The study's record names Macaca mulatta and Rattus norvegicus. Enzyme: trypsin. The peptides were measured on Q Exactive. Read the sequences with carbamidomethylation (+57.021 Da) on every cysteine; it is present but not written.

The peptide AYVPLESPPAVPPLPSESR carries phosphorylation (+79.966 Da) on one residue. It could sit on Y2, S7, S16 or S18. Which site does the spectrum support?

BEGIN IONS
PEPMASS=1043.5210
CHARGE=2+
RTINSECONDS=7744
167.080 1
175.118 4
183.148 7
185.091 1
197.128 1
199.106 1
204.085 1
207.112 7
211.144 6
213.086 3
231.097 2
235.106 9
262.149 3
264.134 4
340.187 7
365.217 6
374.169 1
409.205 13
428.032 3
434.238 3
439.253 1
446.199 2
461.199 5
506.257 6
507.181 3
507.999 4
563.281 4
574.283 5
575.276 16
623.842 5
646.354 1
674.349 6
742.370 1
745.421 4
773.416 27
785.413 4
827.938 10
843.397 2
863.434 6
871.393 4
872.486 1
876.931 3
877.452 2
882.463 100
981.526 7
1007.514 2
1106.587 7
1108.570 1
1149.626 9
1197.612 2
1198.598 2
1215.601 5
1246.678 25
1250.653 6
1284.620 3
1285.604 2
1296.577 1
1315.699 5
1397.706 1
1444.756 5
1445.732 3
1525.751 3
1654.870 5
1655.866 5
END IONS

Take b(2) at 235.106 and y(16)^2 at 876.931: this evidence fits S7 and not Y2. The assignment to S7 agrees with y(5) at 575.276, y(8) at 882.463 and y(12) at 1246.678, while the assignment to S16 does not. The site that agrees with y(5) at 575.276, y(8) at 882.463 and y(12) at 1246.678 is S7 and not S18. AYVPLES[+79.9663]PPAVPPLPSESR, with S7 as the site.

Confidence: 99%
Assignments:
y(1): 175.118
y(2): 262.149
y(5): 575.276
y(7): 785.413
y(8): 882.463
y(9): 981.526
y(11): 1149.626
y(12): 1246.678
y(12)^2: 623.842
y(16)^2: 876.931
b(2): 235.106
y(3)-NH3: 374.169
y(4)-NH3: 461.199
y(13)-H3PO4: 1315.699
y(14)-H3PO4: 1444.756
y(16)-H3PO4: 1654.870
y(16)-H3PO4^2: 827.938
b(7)-H3PO4: 742.370
b(10)-H3PO4: 1007.514
b(11)-H3PO4: 1106.587
a(2): 207.112
internal PS-H2O: 167.080
internal PL-CO: 183.148
internal PS: 185.091
internal VP: 197.128
internal PL: 211.144
internal PLE: 340.187
internal PPAV: 365.217
internal VPLE: 439.253
internal PLES[+79.9663]: 507.181
y(16)-H3PO4 isotope: 1655.866